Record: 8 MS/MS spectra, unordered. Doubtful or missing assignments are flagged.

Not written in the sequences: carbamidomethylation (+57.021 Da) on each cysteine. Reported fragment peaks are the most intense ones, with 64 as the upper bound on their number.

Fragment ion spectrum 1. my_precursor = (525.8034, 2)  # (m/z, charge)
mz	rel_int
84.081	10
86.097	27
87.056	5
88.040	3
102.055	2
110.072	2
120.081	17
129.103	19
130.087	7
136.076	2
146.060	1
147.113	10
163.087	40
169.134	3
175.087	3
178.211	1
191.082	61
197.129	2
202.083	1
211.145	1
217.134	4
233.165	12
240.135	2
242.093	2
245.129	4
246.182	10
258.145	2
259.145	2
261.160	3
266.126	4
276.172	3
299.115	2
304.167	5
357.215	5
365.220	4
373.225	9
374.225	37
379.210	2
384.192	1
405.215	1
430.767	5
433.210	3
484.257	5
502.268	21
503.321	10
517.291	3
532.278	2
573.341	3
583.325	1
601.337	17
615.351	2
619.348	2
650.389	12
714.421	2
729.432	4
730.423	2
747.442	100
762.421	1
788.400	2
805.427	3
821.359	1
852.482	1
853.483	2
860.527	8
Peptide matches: {"[+42.0106]-FLPFKEVK as its M+1 isotope": 0.90}
Mods: acetylation on the N-terminus
Molecular formula: C53H80N10O12
Share of listed intensity explained: 65%
Labelled peaks: 84.081 -> imm K-NH3; 86.097 -> imm L/I; 102.055 -> imm E; 120.081 -> imm F; 129.103 -> y(1)-H2O; 130.087 -> y(1)-NH3; 147.113 -> y(1); 211.145 -> int(LP); 217.134 -> int(PF-CO); 240.135 -> int(KE-H2O); 245.129 -> int(PF); 246.182 -> y(2); 258.145 -> int(KE); 276.172 -> int(FK); 357.215 -> y(3)-H2O; 365.220 -> y(6)-H2O^2; 373.225 -> int(PFK); 374.225 -> y(6)^2; 405.215 -> int(FKE); 430.767 -> y(7)^2; 502.268 -> int(PFKE); 503.321 -> y(4); 601.337 -> int(PFKEV); 650.389 -> y(5); 729.432 -> y(6)-H2O; 730.423 -> y(6)-NH3; 747.442 -> y(6); 860.527 -> y(7)

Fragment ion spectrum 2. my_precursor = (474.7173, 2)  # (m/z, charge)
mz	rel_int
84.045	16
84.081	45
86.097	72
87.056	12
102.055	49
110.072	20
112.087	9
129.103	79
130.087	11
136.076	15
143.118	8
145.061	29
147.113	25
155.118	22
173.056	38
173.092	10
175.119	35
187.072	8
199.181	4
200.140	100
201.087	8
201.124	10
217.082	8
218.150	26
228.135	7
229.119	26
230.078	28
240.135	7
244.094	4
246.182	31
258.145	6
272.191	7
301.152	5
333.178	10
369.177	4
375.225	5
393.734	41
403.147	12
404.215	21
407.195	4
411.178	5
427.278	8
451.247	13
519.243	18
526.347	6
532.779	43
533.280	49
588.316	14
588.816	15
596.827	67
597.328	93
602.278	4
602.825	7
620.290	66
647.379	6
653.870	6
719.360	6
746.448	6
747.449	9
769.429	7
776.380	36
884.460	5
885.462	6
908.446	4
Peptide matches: {"[+42.0106]-EGVTDADAK as its M+1 isotope": 0.90}
Mods: acetylation on the N-terminus
Molecular formula: C38H62N10O18
Share of listed intensity explained: 39%
Labelled peaks: 84.045 -> imm E-H2O; 84.081 -> imm K-NH3; 102.055 -> imm E; 129.103 -> y(1)-H2O; 130.087 -> y(1)-NH3; 147.113 -> y(1); 200.140 -> y(2)-H2O; 201.087 -> a(2); 201.124 -> y(2)-NH3; 218.150 -> y(2); 333.178 -> y(3); 404.215 -> y(4); 519.243 -> y(5); 602.278 -> y(6)-H2O; 620.290 -> y(6); 719.360 -> y(7); 776.380 -> y(8)

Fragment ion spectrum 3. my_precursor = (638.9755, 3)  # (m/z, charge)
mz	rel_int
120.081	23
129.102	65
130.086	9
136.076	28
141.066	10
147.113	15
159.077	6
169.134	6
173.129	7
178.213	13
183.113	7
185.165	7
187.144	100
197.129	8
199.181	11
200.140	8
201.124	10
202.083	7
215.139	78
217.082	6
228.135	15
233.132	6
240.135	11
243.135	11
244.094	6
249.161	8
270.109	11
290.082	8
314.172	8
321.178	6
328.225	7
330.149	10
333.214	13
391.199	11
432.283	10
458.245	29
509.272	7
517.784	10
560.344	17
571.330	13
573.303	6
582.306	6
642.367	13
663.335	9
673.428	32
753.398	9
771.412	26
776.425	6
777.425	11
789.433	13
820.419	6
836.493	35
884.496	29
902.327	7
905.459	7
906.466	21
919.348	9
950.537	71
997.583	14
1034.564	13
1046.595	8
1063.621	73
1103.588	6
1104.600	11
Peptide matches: {"S[+79.9663]QNRGEEVNFLQVSVK as its M+1 isotope": 0.80, "S[+79.9663]QNRGEEVN[+0.9840]FLQVSVK": 0.10}
A deamidated peptide is hard to tell from a heavier isotope of the unmodified one.
Labelled peaks, assuming the first: 120.081 -> imm F; 129.102 -> y(1)-H2O; 130.086 -> y(1)-NH3; 147.113 -> y(1); 333.214 -> y(3); 432.283 -> y(4); 560.344 -> y(5); 673.428 -> y(6)

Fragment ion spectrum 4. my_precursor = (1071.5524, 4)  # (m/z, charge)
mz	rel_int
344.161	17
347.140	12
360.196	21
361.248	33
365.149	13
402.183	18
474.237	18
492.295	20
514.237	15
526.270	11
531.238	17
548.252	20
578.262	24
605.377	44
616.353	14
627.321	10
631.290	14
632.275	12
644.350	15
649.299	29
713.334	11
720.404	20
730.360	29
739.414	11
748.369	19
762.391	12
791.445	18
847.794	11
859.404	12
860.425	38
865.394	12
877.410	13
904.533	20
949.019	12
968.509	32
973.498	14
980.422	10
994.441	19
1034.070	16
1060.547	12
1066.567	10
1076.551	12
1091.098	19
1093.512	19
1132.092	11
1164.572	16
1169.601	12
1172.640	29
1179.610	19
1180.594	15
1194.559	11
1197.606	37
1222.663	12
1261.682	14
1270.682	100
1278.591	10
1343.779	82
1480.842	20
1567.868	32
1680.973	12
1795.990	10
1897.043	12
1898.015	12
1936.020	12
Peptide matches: {"FSQQTVECLANYSNVPVYNGLTDISHPTQILADLMTIK as its M+2 isotope": 0.80, "FSQQTVECLANYSN[+0.9840]VPVYNGLTDISHPTQILADLMTIK as its M+1 isotope": 0.15}
A deamidated peptide is hard to tell from a heavier isotope of the unmodified one.
Labelled peaks, assuming the first: 344.161 -> int(SQQ); 347.140 -> int(NYS-H2O); 360.196 -> int(PVY); 361.248 -> y(3); 365.149 -> int(NYS); 474.237 -> int(PVYN); 492.295 -> y(4); 605.377 -> y(5); 644.350 -> int(PVYNGL); 720.404 -> y(6); 791.445 -> y(7); 904.533 -> y(8); 949.019 -> y(17)^2; 980.422 -> b(8); 1034.070 -> y(19)^2; 1066.567 -> precursor-H2O^4; 1091.098 -> y(20)^2; 1093.512 -> b(9); 1164.572 -> b(10); 1172.640 -> y(21)^2; 1197.606 -> y(32)^3; 1261.682 -> y(23)-H2O^2; 1270.682 -> y(23)^2; 1278.591 -> b(11); 1343.779 -> y(12); 1480.842 -> y(13); 1567.868 -> y(14); 1680.973 -> y(15); 1795.990 -> y(16); 1897.043 -> y(17); 1898.015 -> y(17)+i

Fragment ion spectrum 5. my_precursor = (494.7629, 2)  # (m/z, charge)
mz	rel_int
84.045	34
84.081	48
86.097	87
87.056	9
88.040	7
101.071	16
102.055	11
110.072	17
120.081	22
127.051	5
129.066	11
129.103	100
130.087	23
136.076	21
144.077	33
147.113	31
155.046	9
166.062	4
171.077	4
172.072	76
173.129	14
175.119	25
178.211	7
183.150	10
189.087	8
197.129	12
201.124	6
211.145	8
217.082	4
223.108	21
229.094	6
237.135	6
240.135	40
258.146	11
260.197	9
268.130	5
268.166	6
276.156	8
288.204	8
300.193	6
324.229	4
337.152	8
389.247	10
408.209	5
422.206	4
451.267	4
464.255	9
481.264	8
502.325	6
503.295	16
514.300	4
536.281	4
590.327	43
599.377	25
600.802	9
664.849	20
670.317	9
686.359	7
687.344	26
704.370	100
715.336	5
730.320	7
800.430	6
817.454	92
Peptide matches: {"[+42.0106]-QINSNTLR as its M+1 isotope": 0.90}
Mods: acetylation on the N-terminus
Molecular formula: C40H70N14O15
Share of listed intensity explained: 40%
Labelled peaks: 84.045 -> imm Q-NH3; 86.097 -> imm L/I; 87.056 -> imm N; 101.071 -> imm Q; 171.077 -> b(1); 175.119 -> y(1); 288.204 -> y(2); 389.247 -> y(3); 503.295 -> y(4); 590.327 -> y(5); 686.359 -> y(6)-H2O; 687.344 -> y(6)-NH3; 704.370 -> y(6); 800.430 -> y(7)-NH3; 817.454 -> y(7)

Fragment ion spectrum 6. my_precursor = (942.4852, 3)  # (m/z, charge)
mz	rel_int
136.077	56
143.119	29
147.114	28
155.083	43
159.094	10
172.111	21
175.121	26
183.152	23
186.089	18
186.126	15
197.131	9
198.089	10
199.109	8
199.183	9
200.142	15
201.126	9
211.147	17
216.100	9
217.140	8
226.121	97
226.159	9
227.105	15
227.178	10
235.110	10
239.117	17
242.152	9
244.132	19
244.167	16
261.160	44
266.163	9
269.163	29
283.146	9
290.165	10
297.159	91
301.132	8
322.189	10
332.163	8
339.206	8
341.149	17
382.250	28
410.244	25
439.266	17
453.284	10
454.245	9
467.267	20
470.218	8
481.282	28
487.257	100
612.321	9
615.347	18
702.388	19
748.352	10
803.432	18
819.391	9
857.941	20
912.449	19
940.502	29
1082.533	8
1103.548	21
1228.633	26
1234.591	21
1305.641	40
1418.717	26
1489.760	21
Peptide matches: {"GEFVVM[+15.9949]IFGLPGAALAMYHTSKPENK as its M+2 isotope": 0.99}
Mods: oxidation on M6
Molecular formula: C129H199N31O36S2
Share of listed intensity explained: 55%
Labelled peaks: 136.077 -> imm Y; 147.114 -> y(1); 226.121 -> int(PGA); 244.132 -> y(4)^2; 261.160 -> y(2); 297.159 -> int(PGAA); 339.206 -> int(LPGA); 341.149 -> int(PEN); 410.244 -> int(PGAAL); 454.245 -> int(HTSK); 481.282 -> int(PGAALA); 487.257 -> y(4); 615.347 -> y(5); 702.388 -> y(6); 803.432 -> y(7); 857.941 -> y(16)^2; 940.502 -> y(8); 1103.548 -> y(9); 1234.591 -> y(10); 1305.641 -> y(11); 1418.717 -> y(12); 1489.760 -> y(13)

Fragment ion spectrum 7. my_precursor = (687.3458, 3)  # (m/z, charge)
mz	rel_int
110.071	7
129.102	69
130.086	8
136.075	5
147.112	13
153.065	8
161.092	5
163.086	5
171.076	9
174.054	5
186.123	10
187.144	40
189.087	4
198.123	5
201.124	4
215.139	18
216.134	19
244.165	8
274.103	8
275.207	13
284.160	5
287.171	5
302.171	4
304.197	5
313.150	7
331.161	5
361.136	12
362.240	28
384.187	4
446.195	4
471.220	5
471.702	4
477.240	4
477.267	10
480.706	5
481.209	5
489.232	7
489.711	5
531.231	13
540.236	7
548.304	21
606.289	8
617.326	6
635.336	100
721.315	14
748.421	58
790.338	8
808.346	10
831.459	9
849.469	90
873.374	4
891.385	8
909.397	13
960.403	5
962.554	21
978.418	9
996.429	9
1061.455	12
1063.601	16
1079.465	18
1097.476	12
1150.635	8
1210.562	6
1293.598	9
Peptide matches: no confident match

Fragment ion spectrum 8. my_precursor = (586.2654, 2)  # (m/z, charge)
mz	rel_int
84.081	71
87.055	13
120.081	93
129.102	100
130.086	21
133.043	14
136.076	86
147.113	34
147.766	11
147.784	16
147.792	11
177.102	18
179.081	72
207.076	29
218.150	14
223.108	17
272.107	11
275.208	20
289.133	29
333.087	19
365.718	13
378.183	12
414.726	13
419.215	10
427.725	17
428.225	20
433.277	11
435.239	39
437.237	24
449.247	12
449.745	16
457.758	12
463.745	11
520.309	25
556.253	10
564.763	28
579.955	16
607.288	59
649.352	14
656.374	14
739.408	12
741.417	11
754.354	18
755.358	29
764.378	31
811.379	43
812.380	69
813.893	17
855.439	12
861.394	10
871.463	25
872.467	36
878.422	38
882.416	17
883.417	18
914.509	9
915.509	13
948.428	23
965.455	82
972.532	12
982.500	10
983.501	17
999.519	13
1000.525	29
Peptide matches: {"[+42.0106]-YSNDESSKAK as its M+1 isotope": 0.90}
Mods: acetylation on the N-terminus
Molecular formula: C48H75N13O21
Share of listed intensity explained: 34%
Labelled peaks: 84.081 -> imm K-NH3; 87.055 -> imm N; 129.102 -> y(1)-H2O; 130.086 -> y(1)-NH3; 136.076 -> imm Y; 147.113 -> y(1); 218.150 -> y(2); 433.277 -> y(4); 520.309 -> y(5); 649.352 -> y(6); 764.378 -> y(7); 861.394 -> y(8)-NH3; 878.422 -> y(8); 948.428 -> y(9)-NH3; 965.455 -> y(9)

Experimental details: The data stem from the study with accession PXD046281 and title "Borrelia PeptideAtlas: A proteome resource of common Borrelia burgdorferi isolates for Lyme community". Sample species: Borreliella burgdorferi.